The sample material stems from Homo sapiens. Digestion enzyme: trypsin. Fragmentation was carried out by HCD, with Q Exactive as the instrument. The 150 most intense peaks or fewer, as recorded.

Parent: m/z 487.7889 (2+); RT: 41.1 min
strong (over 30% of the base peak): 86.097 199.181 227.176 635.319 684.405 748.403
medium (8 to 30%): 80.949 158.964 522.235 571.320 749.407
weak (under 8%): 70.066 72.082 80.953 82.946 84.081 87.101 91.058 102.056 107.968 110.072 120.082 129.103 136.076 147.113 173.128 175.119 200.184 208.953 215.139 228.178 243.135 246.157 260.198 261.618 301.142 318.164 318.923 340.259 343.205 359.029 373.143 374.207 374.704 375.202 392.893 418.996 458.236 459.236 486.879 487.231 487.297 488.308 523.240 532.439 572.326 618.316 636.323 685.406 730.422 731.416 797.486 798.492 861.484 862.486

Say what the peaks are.
175.119 [y1 +R] | 246.157 [y2 +A] | 375.202 [y3 +E] | 522.235 [y4 +M(ox)] | 261.618 [y4++] | 635.319 [y5 +L] | 318.164 [y5++] | 748.403 [y6 +I] | 374.704 [y6++] | 861.484 [y7 +L] | 227.176 [b2 +LL] | 340.259 [b3 +I] | 458.236 [y4-CH4SO] | 571.320 [y5-CH4SO] | 684.405 [y6-CH4SO] | 797.486 [y7-CH4SO] | 199.181 [a2] | 487.297 [int. LILM(ox)] | 86.097 [imm L/I] | 102.056 [imm E] | 87.101 [imm L/I M+1] | 200.184 [a2 M+1] | 228.178 [b2 M+1] | 459.236 [y4-CH4SO M+1] | 523.240 [y4 M+1] | 572.326 [y5-CH4SO M+1] | 636.323 [y5 M+1] | 685.406 [y6-CH4SO M+1] | 749.407 [y6 M+1] | 798.492 [y7-CH4SO M+1] | 862.486 [y7 M+1]

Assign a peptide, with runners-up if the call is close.
LLILM(ox)EAR (prob. 0.99)

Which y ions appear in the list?
y1, y2, y3, y4, y5, y6 and y7.

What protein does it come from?
Isoleucine--tRNA ligase, cytoplasmic (IARS1, P41252), residues 255 to 262.

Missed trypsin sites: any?
No missed cleavages.

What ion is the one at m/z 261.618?
m/z 261.618 is identified as y4++, representing the last 4 residues (MEAR), charge 2+.